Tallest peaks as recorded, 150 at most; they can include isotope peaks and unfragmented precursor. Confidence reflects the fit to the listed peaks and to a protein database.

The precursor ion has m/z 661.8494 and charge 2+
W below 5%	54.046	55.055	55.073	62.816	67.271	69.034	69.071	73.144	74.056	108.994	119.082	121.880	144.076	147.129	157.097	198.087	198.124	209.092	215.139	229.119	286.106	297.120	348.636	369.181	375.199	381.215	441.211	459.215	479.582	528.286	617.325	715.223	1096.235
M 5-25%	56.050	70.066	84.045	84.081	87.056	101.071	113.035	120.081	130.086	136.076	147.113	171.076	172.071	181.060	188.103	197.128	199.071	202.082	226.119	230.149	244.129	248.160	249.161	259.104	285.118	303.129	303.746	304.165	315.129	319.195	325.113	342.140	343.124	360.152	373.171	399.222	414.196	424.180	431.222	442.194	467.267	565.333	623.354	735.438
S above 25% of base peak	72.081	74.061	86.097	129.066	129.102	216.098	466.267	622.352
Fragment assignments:
86.097 imm(L/I)
216.098 b2
74.061 a1
72.081 imm(V)
622.352 y6
466.267 y4
129.102 y1-H2O
248.160 y2
319.195 y3
343.124 b4-NH3
147.113 y1
199.071 b2-NH3
84.045 imm(E-H2O)
188.103 a2
202.082 int. NS
303.129 b3
84.081 imm(K-NH3)
226.119 int. SGV-H2O
735.438 y7
120.081 imm(F)
230.149 y2-H2O
87.056 imm(N)
249.161 y2 isotope
342.140 b4-H2O
431.222 a5
373.171 int. SGVE
285.118 b3-H2O
244.129 int. SGV
304.165 int. GVF
442.194 b5-NH3
399.222 int. GVEI
130.086 y1-NH3
467.267 y4 isotope
623.354 y6 isotope
259.104 int. NSG
565.333 y5
360.152 b4
198.087 b2-H2O
459.215 b5
441.211 b5-H2O
286.106 b3-NH3
229.119 int. VE
157.097 int. GV
Likeliest peptide: TNSGVEIGVFATK, 99%
Chemical formula: C58H95N15O20
Calculated mass: 1321.6878 Da
Error: -2.7 ppm
Share of listed intensity explained: 74%
Measured neutral mass: 1321.684 Da
Residues whose order the peaks leave open: T1-N2

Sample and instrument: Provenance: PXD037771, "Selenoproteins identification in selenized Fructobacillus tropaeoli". Taxonomy: Fructobacillus tropaeoli. Sample details: strain: CRL 2034; material: cell-free extract; medium: MRSf; time: 24 h growth; extract: size-exclusion chromatography selenium peak fraction, trypsin digest. The proteins had been digested by trypsin. Spectra were acquired by HCD fragmentation; the instrument was Q Exactive HF.